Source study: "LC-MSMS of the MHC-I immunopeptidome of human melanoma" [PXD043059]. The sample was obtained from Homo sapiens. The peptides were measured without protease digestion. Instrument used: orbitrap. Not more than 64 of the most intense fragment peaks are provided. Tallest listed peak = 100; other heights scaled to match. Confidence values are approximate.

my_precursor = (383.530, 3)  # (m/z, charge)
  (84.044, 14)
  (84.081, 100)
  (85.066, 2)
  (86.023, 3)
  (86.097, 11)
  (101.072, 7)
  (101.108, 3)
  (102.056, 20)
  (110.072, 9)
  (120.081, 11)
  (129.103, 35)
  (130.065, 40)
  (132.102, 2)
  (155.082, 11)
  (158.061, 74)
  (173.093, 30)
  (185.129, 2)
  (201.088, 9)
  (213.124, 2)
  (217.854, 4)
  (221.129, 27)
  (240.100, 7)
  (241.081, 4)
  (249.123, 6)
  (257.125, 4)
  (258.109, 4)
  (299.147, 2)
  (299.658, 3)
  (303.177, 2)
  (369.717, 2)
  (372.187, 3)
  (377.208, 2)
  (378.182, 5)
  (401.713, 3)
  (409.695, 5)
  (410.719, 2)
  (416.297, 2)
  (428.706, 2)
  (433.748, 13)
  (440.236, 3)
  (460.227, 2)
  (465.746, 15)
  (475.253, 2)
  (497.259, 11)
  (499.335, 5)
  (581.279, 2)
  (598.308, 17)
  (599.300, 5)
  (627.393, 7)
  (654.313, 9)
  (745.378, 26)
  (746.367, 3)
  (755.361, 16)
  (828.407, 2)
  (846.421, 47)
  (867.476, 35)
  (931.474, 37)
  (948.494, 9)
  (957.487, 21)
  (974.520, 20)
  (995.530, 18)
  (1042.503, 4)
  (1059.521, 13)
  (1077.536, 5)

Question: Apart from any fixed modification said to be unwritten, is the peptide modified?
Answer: Yes - oxidation on M6.

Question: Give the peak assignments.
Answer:
y(1) +I 132.102
y(3) +RK 416.297
y(6)²⁺ +EQM[Oxidation] 410.719
y(7) +Q 948.494
y(8) +E 1077.536
b(2) +AE 201.088
y(4)-CH4SO 499.335
y(5)-CH4SO 627.393
y(6)-H2O²⁺ 401.713
y(7)-NH3 931.474
y(7)-H2O²⁺ 465.746
y(8)-H2O 1059.521
a(2) 173.093
immonium E-H2O 84.044
immonium K-NH3 84.081
immonium L/I 86.097
immonium Q 101.072
immonium K 101.108
immonium E 102.056

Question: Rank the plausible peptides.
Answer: AEQEQM[Oxidation]RKI
Estimated confidence: confident